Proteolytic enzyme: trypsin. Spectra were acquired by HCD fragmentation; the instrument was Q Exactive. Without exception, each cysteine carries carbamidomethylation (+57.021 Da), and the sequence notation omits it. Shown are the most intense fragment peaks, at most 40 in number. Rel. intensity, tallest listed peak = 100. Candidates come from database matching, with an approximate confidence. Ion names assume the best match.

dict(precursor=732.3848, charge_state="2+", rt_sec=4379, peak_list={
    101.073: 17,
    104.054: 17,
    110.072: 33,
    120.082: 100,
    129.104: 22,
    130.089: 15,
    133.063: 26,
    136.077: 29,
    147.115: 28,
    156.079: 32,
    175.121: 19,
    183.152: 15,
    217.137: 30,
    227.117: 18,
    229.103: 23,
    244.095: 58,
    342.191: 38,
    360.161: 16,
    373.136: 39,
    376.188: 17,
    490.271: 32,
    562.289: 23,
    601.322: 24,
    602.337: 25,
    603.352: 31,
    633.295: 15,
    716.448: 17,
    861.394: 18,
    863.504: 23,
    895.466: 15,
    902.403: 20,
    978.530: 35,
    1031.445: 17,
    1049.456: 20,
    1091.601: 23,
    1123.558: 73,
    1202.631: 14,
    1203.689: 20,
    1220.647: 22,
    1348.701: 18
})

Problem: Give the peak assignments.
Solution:
F immonium	120.082
y1-18	129.104
y1-17	130.089
y1	147.115
b2	244.095
b3	373.136
int LDF	376.188
y4	490.271
y5	603.352
b7	861.394
y7	863.504
y8	978.530
y9	1091.601
y10-18	1202.631
y10	1220.647
y11	1348.701

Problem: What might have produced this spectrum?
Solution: DQELDFILSQQK
Estimated confidence: very strong, 99%